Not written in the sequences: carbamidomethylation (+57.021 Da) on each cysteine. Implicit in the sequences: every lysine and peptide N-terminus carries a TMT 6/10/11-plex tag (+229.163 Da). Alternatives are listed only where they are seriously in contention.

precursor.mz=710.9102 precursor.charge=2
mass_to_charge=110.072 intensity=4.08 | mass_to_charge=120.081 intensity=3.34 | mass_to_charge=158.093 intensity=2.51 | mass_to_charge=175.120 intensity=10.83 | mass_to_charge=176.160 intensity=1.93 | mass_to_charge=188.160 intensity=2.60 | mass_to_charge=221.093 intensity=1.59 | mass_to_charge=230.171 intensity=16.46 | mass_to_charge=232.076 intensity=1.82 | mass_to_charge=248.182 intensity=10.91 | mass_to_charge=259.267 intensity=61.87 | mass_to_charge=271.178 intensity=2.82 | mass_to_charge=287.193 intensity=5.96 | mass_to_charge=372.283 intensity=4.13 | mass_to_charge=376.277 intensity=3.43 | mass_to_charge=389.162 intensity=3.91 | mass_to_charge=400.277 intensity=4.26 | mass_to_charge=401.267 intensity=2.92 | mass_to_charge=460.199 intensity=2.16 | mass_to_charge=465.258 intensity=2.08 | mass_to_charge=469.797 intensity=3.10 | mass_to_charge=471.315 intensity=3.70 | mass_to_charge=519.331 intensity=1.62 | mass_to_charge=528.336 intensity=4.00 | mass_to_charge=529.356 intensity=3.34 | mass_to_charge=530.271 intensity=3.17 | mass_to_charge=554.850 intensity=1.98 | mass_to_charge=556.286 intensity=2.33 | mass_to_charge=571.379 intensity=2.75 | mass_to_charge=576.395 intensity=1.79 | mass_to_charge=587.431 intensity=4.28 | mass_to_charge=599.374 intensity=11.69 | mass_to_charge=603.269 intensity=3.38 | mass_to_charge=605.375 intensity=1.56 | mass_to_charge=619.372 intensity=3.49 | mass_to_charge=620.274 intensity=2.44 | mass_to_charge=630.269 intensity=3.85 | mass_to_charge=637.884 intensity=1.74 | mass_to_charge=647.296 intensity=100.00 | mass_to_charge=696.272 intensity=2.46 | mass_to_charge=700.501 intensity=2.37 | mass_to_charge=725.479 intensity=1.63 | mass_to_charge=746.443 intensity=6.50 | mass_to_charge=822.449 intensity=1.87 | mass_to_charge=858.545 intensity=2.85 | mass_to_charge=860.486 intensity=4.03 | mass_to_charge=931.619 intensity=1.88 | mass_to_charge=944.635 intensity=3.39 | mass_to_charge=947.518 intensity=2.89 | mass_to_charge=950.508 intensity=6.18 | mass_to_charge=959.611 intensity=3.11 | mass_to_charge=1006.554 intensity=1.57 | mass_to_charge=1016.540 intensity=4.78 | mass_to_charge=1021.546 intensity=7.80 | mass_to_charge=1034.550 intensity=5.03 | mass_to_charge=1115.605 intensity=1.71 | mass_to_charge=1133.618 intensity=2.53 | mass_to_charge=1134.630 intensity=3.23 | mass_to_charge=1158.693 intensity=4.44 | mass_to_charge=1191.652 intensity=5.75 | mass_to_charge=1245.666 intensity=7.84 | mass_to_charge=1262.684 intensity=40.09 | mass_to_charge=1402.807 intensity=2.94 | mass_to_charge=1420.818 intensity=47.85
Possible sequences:
1. GLAGAFNSSVLR [high]
Monoisotopic mass: 1419.8037 Da; Error: +1.5 ppm; Protein: ATP synthase gamma chain (atpG, P37810); Protein's organism: Bacillus subtilis; Precursor neutral mass: 1419.806 Da
Assignments: 1420.818 -> precursor, 230.171 -> tag ion, 599.374 -> b5, 175.120 -> y1, 1021.546 -> y10, 746.443 -> b6, 950.508 -> y9, 287.193 -> b1, 1034.550 -> b9, 1016.540 -> b9-H2O, 400.277 -> b2, 372.283 -> a2, 860.486 -> b7, 528.336 -> b4, 471.315 -> b3, 120.081 -> imm. F, 1134.630 -> y11, 947.518 -> b8, 271.178 -> y2-NH3, 571.379 -> a5, 1133.618 -> b10, 158.093 -> y1-NH3, 822.449 -> y7, 1115.605 -> b10-H2O, 1006.554 -> a9

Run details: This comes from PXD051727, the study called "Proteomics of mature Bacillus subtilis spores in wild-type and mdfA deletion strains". Sample source (organism): Bacillus subtilis PY79. Spores lysed in 8 M urea, reduced with TCEP, alkylated with chloroacetamide, digested with LysC and trypsin, C18 desalted, TMT10plex labelled, high-pH reversed-phase fractionated into 8 fractions; nano-UPLC C18 with Orbitrap Fusion Lumos HCD data-dependent acquisition. Recorded for this sample: strain: PY79; material: mature spores; extract: high pH reversed-phase peptide fraction; fraction: 7. Peptides were produced with trypsin as the protease.